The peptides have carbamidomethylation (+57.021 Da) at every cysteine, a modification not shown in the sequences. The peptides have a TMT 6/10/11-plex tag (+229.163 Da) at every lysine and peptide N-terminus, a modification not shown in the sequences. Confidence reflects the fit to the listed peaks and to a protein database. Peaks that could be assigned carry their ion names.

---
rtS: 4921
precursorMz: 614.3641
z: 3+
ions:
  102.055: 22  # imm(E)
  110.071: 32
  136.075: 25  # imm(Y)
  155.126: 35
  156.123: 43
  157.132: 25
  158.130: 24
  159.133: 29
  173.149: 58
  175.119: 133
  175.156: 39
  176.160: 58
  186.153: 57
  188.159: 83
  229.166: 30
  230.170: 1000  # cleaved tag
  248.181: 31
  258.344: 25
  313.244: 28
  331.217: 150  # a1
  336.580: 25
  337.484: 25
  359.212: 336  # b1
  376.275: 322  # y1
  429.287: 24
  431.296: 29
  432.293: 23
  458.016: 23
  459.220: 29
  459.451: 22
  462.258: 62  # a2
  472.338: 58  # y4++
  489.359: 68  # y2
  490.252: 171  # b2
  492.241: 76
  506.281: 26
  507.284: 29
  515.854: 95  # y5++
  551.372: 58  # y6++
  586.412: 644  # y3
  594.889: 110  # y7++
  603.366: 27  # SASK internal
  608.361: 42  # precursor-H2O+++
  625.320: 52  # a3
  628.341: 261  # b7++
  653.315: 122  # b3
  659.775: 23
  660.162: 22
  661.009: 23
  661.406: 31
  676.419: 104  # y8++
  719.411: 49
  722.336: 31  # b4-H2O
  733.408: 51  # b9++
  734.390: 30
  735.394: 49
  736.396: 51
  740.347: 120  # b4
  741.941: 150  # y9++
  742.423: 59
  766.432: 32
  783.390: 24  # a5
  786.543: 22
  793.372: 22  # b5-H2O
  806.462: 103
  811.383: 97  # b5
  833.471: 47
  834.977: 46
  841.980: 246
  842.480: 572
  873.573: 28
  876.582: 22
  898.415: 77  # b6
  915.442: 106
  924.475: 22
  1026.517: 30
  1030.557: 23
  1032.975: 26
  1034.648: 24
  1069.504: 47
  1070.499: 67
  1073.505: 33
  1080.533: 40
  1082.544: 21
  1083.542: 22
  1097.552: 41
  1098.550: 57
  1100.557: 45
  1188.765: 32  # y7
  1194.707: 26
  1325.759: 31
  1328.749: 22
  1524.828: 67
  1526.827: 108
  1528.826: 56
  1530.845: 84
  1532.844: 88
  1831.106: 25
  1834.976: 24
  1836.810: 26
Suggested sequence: EMYSASKPLK
Est. probability: 99%
Monoisotopic mass: 1840.0737 Da; Mass error: -1.7 ppm; Bonds covered: 9 of 9; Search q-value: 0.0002; Neutral mass: 1840.070 Da

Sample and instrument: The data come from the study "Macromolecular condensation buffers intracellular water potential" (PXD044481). Taxon: Mus musculus. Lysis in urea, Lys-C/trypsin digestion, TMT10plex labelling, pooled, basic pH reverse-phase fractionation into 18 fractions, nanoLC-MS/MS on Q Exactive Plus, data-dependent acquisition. Sample conditions: material: primary lung fibroblasts; tmt channels: control, hypoosmotic, hyperosmotic, low temperature, high temperature (duplicates) mixed in one run. For digestion, trypsin was used. The experiment used HCD for fragmentation.